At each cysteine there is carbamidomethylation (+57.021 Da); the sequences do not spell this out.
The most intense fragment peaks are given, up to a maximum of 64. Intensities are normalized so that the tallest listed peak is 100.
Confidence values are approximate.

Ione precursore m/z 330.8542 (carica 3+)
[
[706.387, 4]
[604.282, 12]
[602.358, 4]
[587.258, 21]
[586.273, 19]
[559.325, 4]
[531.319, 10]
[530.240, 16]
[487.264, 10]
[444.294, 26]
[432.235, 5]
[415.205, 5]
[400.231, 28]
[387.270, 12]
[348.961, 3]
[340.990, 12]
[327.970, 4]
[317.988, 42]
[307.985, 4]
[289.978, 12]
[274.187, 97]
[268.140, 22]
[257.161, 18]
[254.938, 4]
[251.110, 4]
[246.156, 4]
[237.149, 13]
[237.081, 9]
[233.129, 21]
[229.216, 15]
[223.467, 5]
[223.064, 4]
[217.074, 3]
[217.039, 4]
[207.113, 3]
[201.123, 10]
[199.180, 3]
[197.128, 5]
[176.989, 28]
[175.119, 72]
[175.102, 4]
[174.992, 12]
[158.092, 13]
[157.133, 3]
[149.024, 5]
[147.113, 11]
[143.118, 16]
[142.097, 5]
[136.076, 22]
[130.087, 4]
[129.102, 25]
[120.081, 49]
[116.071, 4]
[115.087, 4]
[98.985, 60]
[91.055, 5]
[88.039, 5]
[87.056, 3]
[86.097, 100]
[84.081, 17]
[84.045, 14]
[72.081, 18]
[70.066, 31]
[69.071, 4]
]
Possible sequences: {"QRFDGIVR": "99%"}
Precursor mass error: +0.1 ppm; Matched intensity: 51%; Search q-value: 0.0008; From protein: 60S ribosomal protein L11 (BJF96_g10128, A0A2J8D583); Position in protein: 165-172; Protein's organism: Verticillium dahliae; Measured neutral mass: 989.541 Da
Matched peaks:
72.081: V immonium
84.045: Q-NH3 immonium
86.097: L/I immonium
88.039: D immonium
120.081: F immonium
158.092: y1-NH3
175.119: y1
257.161: y2-NH3
268.140: b2-NH3
274.187: y2
387.270: y3
415.205: b3-NH3
432.235: b3
444.294: y4
530.240: b4-NH3
586.273: b5-H2O
587.258: b5-NH3
604.282: b5
706.387: y6

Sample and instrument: Species sampled: Verticillium dahliae JR2. Mycelia grown 2 days in simulated xylem medium in light; GFP-trap pull-down; chloroform-methanol extraction; trypsin digestion with RapiGest; StageTip cleanup; LC-MS/MS on Q Exactive HF (HCD); MaxQuant/Perseus label-free analysis. The sample: strain: JR2; material: mycelium; medium: simulated xylem medium; time: 2 days; extract: GFP pull-down eluate. Peptides were produced with trypsin as the protease. These spectra were measured on Q Exactive HF. Fragments with a clear isotope pattern were recalculated as singly charged ions.